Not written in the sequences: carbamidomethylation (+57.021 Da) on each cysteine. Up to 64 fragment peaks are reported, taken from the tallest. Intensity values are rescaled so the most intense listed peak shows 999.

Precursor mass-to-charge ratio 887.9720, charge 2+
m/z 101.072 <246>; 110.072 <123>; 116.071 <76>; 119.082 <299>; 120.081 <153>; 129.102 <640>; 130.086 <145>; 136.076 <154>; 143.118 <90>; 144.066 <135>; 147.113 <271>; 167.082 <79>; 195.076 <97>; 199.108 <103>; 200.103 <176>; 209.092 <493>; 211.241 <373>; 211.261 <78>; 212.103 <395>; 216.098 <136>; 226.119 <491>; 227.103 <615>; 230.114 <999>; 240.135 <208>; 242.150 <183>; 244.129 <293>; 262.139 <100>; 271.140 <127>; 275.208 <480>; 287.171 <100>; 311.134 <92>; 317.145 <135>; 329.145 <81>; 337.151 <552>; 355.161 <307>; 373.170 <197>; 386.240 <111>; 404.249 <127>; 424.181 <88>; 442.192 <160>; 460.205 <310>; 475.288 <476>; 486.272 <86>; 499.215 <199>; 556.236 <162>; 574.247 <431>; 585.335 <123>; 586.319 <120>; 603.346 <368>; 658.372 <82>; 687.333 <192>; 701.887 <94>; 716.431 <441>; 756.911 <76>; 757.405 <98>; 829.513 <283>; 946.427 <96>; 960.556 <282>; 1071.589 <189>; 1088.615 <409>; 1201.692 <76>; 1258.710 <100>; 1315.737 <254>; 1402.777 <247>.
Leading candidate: [Acetyl]-TTQSGGIQMLLQAEKK
Reliability: high
Calculated monoisotopic mass: 1773.9295 Da
Precursor mass error: -0.0 ppm
Source protein: V-type proton ATPase subunit G (BOX15_Mlig008207g1, A0A267DRM6)
Location: 2-17
Species: Macrostomum lignano
Measured neutral mass: 1773.929 Da
Order taken from the database: T2-Q3
Ions assigned: 101.072 is imm. Q, 116.071 is a1, 129.102 is y1-H2O, 130.086 is y1-NH3, 144.066 is b1, 147.113 is y1, 200.103 is internal-QA, 212.103 is internal-TQ-H2O, 216.098 is internal-QS, 227.103 is b2-H2O, 230.114 is internal-TQ, 242.150 is internal-IQ, 275.208 is y2, 311.134 is internal-QAE-H2O, 317.145 is internal-TQS, 329.145 is internal-QAE, 355.161 is b3-H2O, 373.170 is b3, 386.240 is y3-H2O, 404.249 is y3, 442.192 is b4-H2O, 460.205 is b4, 475.288 is y4, 486.272 is internal-IQML, 499.215 is b5-H2O, 556.236 is b6-H2O, 574.247 is b6, 585.335 is y5-H2O, 586.319 is y5-NH3, 603.346 is y5, 658.372 is y12^2, 687.333 is b7, 701.887 is y13^2, 716.431 is y6, 756.911 is y14-H2O^2, 757.405 is y14-NH3^2, 829.513 is y7, 946.427 is b9, 960.556 is y8, 1071.589 is y9-NH3, 1088.615 is y9, 1201.692 is y10, 1258.710 is y11, 1315.737 is y12, 1402.777 is y13

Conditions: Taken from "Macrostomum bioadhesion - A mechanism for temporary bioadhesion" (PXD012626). The sample was obtained from Macrostomum lignano. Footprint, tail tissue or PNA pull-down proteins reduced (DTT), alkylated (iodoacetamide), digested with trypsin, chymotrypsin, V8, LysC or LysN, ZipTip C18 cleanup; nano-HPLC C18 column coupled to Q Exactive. Sample conditions: strain: DV1. Enzyme: trypsin. For these measurements the instrument was Q Exactive and fragmentation was done by HCD.